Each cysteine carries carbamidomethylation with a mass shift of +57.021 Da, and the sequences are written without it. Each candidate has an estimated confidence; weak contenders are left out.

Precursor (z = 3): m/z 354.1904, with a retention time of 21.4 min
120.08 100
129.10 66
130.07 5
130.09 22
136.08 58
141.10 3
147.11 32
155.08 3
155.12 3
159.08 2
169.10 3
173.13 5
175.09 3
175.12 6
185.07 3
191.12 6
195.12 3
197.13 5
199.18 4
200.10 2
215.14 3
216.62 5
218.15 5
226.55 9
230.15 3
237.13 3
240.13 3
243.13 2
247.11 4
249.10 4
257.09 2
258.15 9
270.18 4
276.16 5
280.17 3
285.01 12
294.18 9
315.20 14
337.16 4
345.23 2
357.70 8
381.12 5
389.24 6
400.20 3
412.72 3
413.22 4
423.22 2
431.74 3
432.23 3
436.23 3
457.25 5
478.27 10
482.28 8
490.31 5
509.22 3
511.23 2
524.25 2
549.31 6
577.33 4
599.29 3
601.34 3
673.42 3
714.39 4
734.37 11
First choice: FAQHVYPAK, 99%
Modified residues: none | Molecular formula: C51H73N13O12 | Mass error: -0.7 ppm | Explained intensity: 65% | Bonds covered: 7 of 8 | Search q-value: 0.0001 | Observed mass: 1059.549 Da | Stretches of unproven order: A2-Q3
Peaks accounted for: 147.11 y1; 218.15 y2; 315.20 y3; 478.27 y4; 577.33 y5; 714.39 y6; 357.70 y6^2; 457.25 y8^2; 129.10 y1-H2O; 130.09 y1-NH3; 413.22 y7-NH3^2; 191.12 a2; 141.10 int PA-CO; 169.10 int PA; 200.10 int AQ; 237.13 int HV; 337.16 int AQH; 400.20 int HVY; 436.23 int AQHV; 120.08 Imm-F; 136.08 Imm-Y

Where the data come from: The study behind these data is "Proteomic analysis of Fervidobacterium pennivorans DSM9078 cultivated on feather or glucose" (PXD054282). Sample species: Fervidobacterium pennivorans DSM 9078. Enzyme: trypsin. Instrument used: Orbitrap Exploris 480.